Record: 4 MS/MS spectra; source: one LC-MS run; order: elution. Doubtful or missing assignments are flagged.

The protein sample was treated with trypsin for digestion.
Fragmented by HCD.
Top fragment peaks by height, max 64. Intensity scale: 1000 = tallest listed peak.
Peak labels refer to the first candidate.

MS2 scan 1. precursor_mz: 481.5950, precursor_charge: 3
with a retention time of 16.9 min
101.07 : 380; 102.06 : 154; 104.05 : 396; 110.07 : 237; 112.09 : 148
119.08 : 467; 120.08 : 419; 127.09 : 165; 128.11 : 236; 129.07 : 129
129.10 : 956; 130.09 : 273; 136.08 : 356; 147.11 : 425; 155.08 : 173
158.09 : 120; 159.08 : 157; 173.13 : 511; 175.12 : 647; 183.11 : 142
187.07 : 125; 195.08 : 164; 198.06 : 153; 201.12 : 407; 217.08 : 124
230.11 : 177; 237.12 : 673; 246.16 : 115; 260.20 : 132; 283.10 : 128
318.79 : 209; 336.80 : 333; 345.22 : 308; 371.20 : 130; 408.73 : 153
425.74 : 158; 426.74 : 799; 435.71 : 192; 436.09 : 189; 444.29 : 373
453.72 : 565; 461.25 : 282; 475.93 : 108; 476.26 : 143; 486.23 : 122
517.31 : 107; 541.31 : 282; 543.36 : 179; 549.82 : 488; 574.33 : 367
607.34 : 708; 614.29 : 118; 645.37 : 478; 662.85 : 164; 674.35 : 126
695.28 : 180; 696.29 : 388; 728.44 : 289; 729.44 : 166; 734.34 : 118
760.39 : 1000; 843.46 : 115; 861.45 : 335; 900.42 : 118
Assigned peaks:
175.12	y1 +R
246.16	y2 +A
345.22	y3 +V
444.29	y4 +V
543.36	y5 +V
728.44	y7 +GQ
549.82	y10^2 +VRN(deam)
607.34	y11^2 +D
230.11	b2 +TQ
900.42	b8
158.09	y1-NH3
541.31	y10-NH3^2
662.85	y12-NH3^2
371.20	internal-DVR
486.23	internal-DVRN(deam)
101.07	imm(Q)
112.09	imm(R-NH3)
Putative peptide: TQDVRN(deam)GQVVVAR, probability 95%
Backbone bonds with an ion: 8 of 12 | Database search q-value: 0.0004

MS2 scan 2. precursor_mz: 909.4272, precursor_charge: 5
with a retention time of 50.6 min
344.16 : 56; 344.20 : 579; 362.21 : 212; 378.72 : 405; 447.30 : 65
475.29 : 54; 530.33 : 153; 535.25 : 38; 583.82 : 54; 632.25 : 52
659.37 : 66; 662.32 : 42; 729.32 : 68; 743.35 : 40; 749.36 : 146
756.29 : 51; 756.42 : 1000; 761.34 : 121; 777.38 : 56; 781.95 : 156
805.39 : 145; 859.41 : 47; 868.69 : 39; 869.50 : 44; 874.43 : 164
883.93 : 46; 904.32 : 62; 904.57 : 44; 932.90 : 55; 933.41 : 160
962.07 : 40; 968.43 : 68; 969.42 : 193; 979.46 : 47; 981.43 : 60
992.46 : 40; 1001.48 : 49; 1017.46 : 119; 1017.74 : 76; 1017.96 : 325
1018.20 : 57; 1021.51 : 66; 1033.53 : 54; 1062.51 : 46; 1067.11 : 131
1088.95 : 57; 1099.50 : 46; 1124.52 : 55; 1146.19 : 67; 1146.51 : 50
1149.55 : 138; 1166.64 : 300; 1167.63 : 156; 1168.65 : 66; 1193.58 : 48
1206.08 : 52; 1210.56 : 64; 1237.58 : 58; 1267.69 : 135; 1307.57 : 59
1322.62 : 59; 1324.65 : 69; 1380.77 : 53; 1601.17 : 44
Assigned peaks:
530.33	y4
659.37	y5 +E
756.42	y6 +P
378.72	y6^2
869.50	y7 +I
1166.64	y10 +PEA
583.82	y10^2
1267.69	y11 +T
1380.77	y12 +L
362.21	b3 +FTL
475.29	b4 +L
1149.55	y20-NH3^2
344.20	b3-H2O
447.30	a4
632.25	internal-PTC(cam)C(cam)L
Putative peptide: FTLLPTC(cam)C(cam)LGNC(cam)DKGPNMM(ox)IDEDTHSHLTPEAIPELLER isolated at M+2, probability 30% or FTLLPTC(cam)C(cam)LGNC(cam)DKGPNM(ox)MIDEDTHSHLTPEAIPELLER isolated at M+2, probability 25%
The doubt is over which residue is modified.

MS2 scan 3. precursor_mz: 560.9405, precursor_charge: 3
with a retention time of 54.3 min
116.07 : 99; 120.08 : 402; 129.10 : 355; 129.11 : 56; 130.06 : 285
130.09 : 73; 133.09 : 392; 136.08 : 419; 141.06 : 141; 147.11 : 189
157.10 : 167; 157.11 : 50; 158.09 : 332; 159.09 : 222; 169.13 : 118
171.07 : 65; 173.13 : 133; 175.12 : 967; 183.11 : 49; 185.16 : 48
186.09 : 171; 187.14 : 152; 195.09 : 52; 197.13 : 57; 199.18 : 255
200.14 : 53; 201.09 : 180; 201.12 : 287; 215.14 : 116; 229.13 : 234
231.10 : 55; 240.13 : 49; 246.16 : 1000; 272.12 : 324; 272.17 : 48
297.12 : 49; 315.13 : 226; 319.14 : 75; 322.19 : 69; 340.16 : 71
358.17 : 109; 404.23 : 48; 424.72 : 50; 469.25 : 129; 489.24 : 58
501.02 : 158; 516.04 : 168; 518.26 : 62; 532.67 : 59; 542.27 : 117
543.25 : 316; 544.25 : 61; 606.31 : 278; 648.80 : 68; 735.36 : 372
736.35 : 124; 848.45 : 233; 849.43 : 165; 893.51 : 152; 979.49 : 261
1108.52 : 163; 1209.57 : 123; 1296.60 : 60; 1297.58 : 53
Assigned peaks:
175.12	y1 +R
322.19	y2 +F
469.25	y3 +F
606.31	y4 +H
848.45	y6 +VE(me)
424.72	y6^2
979.49	y7 +M
1108.52	y8 +E
1209.57	y9 +T
1296.60	y10 +S
648.80	y10^2
157.10	b2 +VG
272.12	b3 +D
157.11	y1-H2O
158.09	y1-NH3
129.10	a2
120.08	imm(F)
Putative peptide: VGDLSTEMVE(me)HFFR, probability 40%

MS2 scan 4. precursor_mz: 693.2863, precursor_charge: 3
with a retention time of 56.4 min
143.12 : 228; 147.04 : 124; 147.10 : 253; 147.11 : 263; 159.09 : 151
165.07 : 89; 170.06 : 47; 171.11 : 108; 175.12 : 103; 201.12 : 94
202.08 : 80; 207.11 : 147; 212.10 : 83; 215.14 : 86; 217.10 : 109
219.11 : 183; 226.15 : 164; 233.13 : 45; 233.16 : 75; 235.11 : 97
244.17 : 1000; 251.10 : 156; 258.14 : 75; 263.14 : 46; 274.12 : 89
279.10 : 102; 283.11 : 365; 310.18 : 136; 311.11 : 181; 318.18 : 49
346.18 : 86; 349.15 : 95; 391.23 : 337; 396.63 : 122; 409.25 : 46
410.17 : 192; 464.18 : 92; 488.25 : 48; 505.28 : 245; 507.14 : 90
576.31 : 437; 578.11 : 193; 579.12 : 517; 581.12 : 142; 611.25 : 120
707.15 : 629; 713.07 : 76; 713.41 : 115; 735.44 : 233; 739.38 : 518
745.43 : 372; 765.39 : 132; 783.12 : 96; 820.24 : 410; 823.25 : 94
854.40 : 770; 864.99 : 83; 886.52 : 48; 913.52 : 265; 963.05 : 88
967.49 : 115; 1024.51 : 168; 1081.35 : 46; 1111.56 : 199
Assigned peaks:
147.11	y1 +K
244.17	y2 +P
391.23	y3 +F
505.28	y4 +N
576.31	y5 +A
739.38	y6 +Y
854.40	y7 +D
967.49	y8 +L
1024.51	y9 +G
311.11	b2 +M(ox)Y
410.17	b3 +V
578.11	b4 +D(fe)
707.15	b5 +E
820.24	b6 +I
226.15	y2-H2O
488.25	y4-NH3
346.18	b3-CH4SO
283.11	a2
143.12	internal-GL-CO
171.11	internal-GL
207.11	internal-FS-CO
217.10	internal-FS-H2O
235.11	internal-FS
251.10	internal-DY-CO
258.14	internal-SGL
263.14	internal-YV
279.10	internal-DY
349.15	internal-YAN
464.18	internal-DYAN
Putative peptide: M(ox)YVDEIFSGLDYANFPK with an iron(III) ion in place of three protons (+52.911 Da) (unlocalised), probability 90%